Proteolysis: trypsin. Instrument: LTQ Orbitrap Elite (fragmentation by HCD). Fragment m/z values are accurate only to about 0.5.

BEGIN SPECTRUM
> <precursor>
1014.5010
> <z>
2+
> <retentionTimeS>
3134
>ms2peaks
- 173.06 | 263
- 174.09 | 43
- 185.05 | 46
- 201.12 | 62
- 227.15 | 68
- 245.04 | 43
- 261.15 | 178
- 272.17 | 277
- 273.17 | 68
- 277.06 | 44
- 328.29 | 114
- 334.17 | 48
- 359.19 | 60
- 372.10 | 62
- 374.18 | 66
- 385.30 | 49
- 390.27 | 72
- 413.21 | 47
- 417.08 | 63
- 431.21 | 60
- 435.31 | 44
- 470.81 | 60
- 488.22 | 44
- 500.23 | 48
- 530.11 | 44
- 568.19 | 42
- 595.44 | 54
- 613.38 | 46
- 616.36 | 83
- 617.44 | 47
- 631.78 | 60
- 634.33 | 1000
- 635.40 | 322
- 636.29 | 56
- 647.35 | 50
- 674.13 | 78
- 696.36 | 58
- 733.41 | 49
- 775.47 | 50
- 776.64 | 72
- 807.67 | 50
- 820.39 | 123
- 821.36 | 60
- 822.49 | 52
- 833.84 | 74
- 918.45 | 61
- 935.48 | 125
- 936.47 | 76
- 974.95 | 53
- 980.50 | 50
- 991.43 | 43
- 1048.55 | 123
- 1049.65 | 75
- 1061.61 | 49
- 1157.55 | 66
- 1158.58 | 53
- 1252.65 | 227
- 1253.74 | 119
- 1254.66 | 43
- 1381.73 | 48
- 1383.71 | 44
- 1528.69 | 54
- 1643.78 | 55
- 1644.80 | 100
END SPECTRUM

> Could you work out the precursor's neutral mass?
2026.987 Da, where the mass equals 2 times (m/z − 1.00728).

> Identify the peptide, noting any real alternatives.
#1 TAVIDFEGFIDSVPFEGGK (confident, 99%)

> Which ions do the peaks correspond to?
y6 634.33, y6 13C 635.40, b3 272.17, b2 173.06, y12 1252.65, y3 261.15, y9 935.48, y10 1048.55, y8 820.39, y12 13C 1253.74, y6-18 616.36, y9 13C 936.47, y10 13C 1049.65, y4 390.27, y9-17 918.45, y8 13C 821.36, y15 1643.78, y14 1528.69, b9 980.50, b6 647.35, y7 733.41, b4 385.30, y13 1381.73, b5 500.23

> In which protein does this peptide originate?
Trigger factor (tig, B8I8F4, Ruminiclostridium cellulolyticum), residues 165 to 183.

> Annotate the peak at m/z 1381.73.
m/z 1381.73 is due to y13, that is, the last 13 residues (EGFIDSVPFEGGK), charge 1+.

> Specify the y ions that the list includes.
y3, y4, y6, y7, y8, y9, y10, y12, y13, y14 and y15.